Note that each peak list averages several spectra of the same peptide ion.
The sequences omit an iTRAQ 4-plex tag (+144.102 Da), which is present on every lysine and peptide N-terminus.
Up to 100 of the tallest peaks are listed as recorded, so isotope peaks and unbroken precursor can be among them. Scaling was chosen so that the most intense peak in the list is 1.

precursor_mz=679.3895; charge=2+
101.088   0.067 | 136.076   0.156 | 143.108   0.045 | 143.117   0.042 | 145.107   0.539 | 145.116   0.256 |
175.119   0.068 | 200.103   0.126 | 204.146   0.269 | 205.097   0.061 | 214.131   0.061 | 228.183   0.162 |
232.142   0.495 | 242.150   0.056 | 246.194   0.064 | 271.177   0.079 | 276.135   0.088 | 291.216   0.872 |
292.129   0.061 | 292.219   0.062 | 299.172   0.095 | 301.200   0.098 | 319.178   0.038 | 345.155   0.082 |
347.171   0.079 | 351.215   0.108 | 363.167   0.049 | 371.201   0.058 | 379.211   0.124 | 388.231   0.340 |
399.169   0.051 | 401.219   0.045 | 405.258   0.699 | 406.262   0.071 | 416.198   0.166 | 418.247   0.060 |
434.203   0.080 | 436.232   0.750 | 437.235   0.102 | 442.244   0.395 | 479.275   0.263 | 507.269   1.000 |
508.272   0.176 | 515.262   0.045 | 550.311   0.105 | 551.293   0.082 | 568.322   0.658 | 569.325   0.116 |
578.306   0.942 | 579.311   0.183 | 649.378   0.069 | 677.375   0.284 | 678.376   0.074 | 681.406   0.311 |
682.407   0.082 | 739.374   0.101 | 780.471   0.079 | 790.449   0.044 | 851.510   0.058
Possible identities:
- SFGAAVIYNK [very high, 99%]
Modifications: only the fixed ones
Bonds covered: 9 of 9
Order taken from the database: none
Annotated peaks: 291.216 [y1 +K], 405.258 [y2 +N], 568.322 [y3 +Y], 681.406 [y4 +I], 780.471 [y5 +V], 851.510 [y6 +A], 232.142 [b1 +S], 379.211 [b2 +F], 436.232 [b3 +G], 507.269 [b4 +A], 578.306 [b5 +A], 677.375 [b6 +V], 388.231 [y2-NH3], 550.311 [y3-H2O], 551.293 [y3-NH3], 204.146 [a1], 351.215 [a2], 479.275 [a4], 649.378 [a6], 200.103 [int(GAA)], 205.097 [int(FG)], 242.150 [int(AAV)], 276.135 [int(FGA)], 299.172 [int(GAAV)], 347.171 [int(FGAA)], 136.076 [immonium Y], 145.107 [cleaved tag], 292.219 [y1 M+1], 406.262 [y2 M+1], 437.235 [b3 M+1], 508.272 [b4 M+1], 569.325 [y3 M+1], 579.311 [b5 M+1], 678.376 [b6 M+1], 682.407 [y4 M+1]

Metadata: Material from Arabidopsis thaliana was analysed. Spectra were acquired by HCD fragmentation.